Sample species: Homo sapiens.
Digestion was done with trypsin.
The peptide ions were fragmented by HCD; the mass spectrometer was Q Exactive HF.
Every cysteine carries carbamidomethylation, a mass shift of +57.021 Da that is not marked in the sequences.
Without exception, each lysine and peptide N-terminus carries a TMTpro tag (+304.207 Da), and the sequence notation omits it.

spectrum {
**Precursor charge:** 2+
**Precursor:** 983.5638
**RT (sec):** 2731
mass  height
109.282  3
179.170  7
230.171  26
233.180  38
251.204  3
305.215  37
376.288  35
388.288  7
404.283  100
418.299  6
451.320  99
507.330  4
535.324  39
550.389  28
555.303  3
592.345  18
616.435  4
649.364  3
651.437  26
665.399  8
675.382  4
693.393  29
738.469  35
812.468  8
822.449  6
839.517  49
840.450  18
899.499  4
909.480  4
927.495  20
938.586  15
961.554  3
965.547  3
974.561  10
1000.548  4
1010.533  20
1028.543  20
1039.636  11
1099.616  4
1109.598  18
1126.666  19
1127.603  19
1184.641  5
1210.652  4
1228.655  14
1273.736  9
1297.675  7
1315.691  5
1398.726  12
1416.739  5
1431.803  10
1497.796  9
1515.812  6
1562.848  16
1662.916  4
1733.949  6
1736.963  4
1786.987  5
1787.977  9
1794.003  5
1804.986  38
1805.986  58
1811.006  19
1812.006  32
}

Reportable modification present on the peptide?
Negative.

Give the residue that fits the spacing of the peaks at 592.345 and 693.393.
Here the gap is 101.048, a match for threonine (T) with its residue mass of 101.048.

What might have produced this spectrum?
VMGTFSTVTSTVK
Reliability: firm, 99%

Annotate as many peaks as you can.
451.320 = y1, 550.389 = y2, 651.437 = y3, 738.469 = y4, 839.517 = y5, 938.586 = y6, 1039.636 = y7, 1126.666 = y8, 1273.736 = y9, 1431.803 = y11, 1562.848 = y12, 404.283 = b1, 535.324 = b2, 592.345 = b3, 693.393 = b4, 927.495 = b6, 1028.543 = b7, 1127.603 = b8, 1228.655 = b9, 1315.691 = b10, 1416.739 = b11, 1515.812 = b12, 675.382 = b4-H2O, 822.449 = b5-H2O, 909.480 = b6-H2O, 1010.533 = b7-H2O, 1109.598 = b8-H2O, 1210.652 = b9-H2O, 1297.675 = b10-H2O, 1398.726 = b11-H2O, 1497.796 = b12-H2O, 376.288 = a1, 507.330 = a2, 665.399 = a4, 899.499 = a6, 1000.548 = a7, 1099.616 = a8, 974.561 = precursor-H2O^2+, 305.215 = intact tag

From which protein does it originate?
Signal recognition particle receptor subunit alpha (SRPRA, P08240), residues 374 to 386.

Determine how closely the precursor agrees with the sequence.
Since the calculated m/z is 983.5624, the error works out to +1.5 ppm.

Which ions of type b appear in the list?
b1, b2, b3, b4, b6, b7, b8, b9, b10, b11 and b12.

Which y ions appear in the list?
y1, y2, y3, y4, y5, y6, y7, y8, y9, y11 and y12.